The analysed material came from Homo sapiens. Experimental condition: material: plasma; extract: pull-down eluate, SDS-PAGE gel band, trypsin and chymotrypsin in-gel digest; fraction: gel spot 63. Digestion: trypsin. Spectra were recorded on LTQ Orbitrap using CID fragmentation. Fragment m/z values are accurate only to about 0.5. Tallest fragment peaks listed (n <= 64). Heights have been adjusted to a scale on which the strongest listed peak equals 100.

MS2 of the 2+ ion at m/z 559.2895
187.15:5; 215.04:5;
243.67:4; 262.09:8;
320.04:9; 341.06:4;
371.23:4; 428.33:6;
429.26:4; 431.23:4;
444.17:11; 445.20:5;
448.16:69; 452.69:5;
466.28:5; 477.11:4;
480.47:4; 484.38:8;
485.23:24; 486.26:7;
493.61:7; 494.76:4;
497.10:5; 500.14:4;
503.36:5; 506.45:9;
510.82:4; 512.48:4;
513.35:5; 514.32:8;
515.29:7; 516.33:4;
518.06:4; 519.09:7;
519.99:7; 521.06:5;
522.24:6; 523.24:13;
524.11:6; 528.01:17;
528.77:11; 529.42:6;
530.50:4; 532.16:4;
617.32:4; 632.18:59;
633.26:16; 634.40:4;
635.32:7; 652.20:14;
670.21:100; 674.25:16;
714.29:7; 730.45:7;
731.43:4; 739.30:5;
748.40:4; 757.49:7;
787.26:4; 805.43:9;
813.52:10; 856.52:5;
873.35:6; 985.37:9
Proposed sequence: SQDILLSVEN
Estimated confidence: 0.98
Modifications: none
Calculated monoisotopic mass: 1116.5663 Da
Mass error: -1.6 ppm
Intensity explained: 38%
Protein match: Vitamin K-dependent protein S (PROS1, P07225)
Organism: Homo sapiens
Precursor neutral mass: 1116.564 Da
Cleavage: one end was not made by the enzyme
Order not shown by the fragments: S1-I4
Peak labels: b6 at 670.21 | y4 at 448.16 | y6 at 674.25 | b6-18 at 652.20 | b4 at 444.17 | b9 at 985.37 | y2 at 262.09 | b7 at 757.49 | b7-18 at 739.30 | b8 at 856.52 | y4-17 at 431.23